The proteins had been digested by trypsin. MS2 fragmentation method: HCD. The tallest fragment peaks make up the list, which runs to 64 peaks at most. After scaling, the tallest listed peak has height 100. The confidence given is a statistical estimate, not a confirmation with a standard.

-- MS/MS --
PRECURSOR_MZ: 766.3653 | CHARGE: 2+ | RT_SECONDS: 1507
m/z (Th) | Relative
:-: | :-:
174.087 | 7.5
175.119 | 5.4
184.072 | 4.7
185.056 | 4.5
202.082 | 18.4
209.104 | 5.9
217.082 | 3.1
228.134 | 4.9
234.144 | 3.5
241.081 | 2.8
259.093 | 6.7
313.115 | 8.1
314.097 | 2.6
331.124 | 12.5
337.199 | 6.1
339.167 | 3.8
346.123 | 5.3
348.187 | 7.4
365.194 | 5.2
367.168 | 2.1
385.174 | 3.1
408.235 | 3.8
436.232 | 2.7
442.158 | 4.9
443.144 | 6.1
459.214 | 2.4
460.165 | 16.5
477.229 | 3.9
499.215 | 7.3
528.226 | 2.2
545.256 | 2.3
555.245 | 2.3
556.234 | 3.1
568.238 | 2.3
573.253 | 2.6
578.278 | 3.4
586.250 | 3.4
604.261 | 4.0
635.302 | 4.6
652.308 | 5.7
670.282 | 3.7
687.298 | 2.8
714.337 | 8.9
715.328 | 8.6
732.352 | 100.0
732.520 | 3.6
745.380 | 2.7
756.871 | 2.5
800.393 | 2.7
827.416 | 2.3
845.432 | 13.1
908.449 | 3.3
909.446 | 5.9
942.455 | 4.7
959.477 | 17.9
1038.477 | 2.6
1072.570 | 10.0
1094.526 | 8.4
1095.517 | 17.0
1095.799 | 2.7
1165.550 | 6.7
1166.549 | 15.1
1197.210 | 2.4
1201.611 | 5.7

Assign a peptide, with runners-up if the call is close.
NSEEINLPGTENSK (99%)

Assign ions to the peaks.
a2 174.087, b2-H2O 184.072, b2-NH3 185.056, b2 202.082, int SE 217.082, int IN 228.134, y2 234.144, int EE-H2O 241.081, int EE 259.093, b3-H2O 313.115, b3-NH3 314.097, b3 331.124, int SEE 346.123, y3 348.187, int PGTE 385.174, b4-H2O 442.158, b4-NH3 443.144, y4-H2O 459.214, b4 460.165, y4 477.229, int PGTEN 499.215, a5 545.256, b5-H2O 555.245, b5-NH3 556.234, b5 573.253, y5 578.278, int PGTENS 586.250, y6 635.302, b6 687.298, y7-H2O 714.337, y7-NH3 715.328, y7 732.352, b7 800.393, y8-H2O 827.416, y8 845.432, y9-NH3 942.455, y9 959.477, b10-NH3 1038.477, y10 1072.570, b11-H2O 1166.549, y11 1201.611

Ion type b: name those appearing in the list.
b2, b3, b4, b5, b6 and b7.

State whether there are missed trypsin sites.
No.